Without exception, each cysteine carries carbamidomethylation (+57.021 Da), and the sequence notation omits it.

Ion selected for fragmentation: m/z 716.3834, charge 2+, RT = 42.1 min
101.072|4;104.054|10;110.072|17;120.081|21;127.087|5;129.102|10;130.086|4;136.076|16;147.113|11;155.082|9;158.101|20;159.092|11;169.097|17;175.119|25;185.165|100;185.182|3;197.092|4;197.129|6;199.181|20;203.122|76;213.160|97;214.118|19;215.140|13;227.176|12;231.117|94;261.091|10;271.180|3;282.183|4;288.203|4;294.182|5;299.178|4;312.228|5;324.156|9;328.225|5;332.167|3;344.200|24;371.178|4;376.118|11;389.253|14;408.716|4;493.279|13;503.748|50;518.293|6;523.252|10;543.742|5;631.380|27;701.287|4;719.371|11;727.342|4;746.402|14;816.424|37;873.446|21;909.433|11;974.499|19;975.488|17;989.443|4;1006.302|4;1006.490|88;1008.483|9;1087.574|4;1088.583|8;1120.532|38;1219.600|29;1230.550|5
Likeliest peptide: VIVNPM(diox)DLETIR - 90%
Theoretical neutral mass: 1430.7439 Da
Precursor error: +5.8 ppm
Matched intensity: 50%
Bonds covered: 10 of 11
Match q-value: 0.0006
Source protein: Transcription initiation factor TFIID subunit 1 (TAF1, P21675)
Organism: Homo sapiens
Measured neutral mass: 1430.752 Da
Peaks accounted for:
101.072|4 none;104.054|10 immonium M;110.072|17 none;120.081|21 none;127.087|5 none;129.102|10 none;130.086|4 none;136.076|16 none;147.113|11 none;155.082|9 none;158.101|20 none;159.092|11 none;169.097|17 none;175.119|25 y1;185.165|100 a2;185.182|3 none;197.092|4 none;197.129|6 internal TI-H2O;199.181|20 none;203.122|76 none;213.160|97 b2;214.118|19 internal VN;215.140|13 internal TI;227.176|12 none;231.117|94 none;261.091|10 internal PM(diox);271.180|3 y2-NH3;282.183|4 none;288.203|4 y2;294.182|5 none;299.178|4 none;312.228|5 b3;324.156|9 none;328.225|5 none;332.167|3 none;344.200|24 none;371.178|4 none;376.118|11 internal PM(diox)D;389.253|14 y3;408.716|4 none;493.279|13 none;503.748|50 y8^2;518.293|6 y4;523.252|10 none;543.742|5 none;631.380|27 y5;701.287|4 none;719.371|11 none;727.342|4 none;746.402|14 y6;816.424|37 none;873.446|21 none;909.433|11 y7;974.499|19 none;975.488|17 none;989.443|4 none;1006.302|4 none;1006.490|88 y8;1008.483|9 none;1087.574|4 none;1088.583|8 none;1120.532|38 y9;1219.600|29 y10;1230.550|5 none

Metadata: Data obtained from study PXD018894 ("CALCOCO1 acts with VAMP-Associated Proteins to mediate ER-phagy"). The analysed material came from Homo sapiens. Conditions of this sample: strain: Flp-In T-REx HEK293; material: cell lysate; genotype: stable expression of EGFP-CALCOCO1; treatment: bait: EGFP-CALCOCO1; extract: GFP immunoprecipitate. The proteins were cleaved with trypsin. The fragmentation method was HCD, and the measurements were made on Q Exactive.